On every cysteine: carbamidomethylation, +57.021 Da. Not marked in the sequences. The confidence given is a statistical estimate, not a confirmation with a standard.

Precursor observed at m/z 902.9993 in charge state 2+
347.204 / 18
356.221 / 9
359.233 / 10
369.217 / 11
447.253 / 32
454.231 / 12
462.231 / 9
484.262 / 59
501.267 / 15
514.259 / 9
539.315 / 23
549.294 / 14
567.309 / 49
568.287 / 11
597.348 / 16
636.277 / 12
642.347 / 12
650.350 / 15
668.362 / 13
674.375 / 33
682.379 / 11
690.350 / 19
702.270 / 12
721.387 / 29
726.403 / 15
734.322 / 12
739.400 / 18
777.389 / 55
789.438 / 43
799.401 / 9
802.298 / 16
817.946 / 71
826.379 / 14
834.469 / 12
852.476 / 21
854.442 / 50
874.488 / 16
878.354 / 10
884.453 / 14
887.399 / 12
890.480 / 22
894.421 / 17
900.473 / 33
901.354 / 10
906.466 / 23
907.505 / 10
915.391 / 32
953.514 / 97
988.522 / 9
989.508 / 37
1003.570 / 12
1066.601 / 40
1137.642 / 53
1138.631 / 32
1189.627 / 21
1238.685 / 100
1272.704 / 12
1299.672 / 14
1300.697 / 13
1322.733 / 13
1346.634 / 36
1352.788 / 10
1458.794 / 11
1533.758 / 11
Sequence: GLGPELTAIVEQLHATR 99%
Precursor error: -0.1 ppm; Share of listed intensity explained: 51%; Neutral mass: 1803.984 Da; Order not shown by the fragments: P4-E5, E11-Q12, A15-R17
Annotated peaks:
mz,ion
1238.685,y11
953.514,y8
817.946,y15 2+
484.262,y4
1137.642,y10
854.442,y7
567.309,b6
789.438,y14 2+
1066.601,y9
721.387,b8-H2O
539.315,a6
852.476,b9
347.204,y3
739.400,b8
874.488,y16 2+
597.348,y5
650.350,b7-H2O
668.362,b7
454.231,b5
834.469,b9-H2O
1458.794,b14

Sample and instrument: The sample was obtained from Arabidopsis thaliana. The sample: extract: IgG bead affinity purification, in-gel tryptic digest. The protease here was trypsin. Instrument: maXis.